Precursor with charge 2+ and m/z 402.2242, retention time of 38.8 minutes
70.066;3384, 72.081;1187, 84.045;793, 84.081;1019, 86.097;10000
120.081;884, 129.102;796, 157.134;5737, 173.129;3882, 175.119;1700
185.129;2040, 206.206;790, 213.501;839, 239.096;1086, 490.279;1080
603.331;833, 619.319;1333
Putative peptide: ALEAPFR
Estimated confidence: good, 90%
Modifications: none; Calculated monoisotopic mass: 802.4337 Da; Backbone bonds with an ion: 3 of 6; Neutral mass: 802.434 Da
Fragment annotation: [(70.066, "P immonium"), (84.045, "E-H2O immonium"), (86.097, "L/I immonium"), (120.081, "F immonium"), (157.134, "a2"), (175.119, "y1"), (185.129, "b2"), (490.279, "y4"), (619.319, "y5")]

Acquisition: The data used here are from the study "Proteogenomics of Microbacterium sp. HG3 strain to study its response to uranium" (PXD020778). Biological source: Microbacterium sp. Protein digestion was performed with trypsin. The mass spectrometer was Q Exactive HF.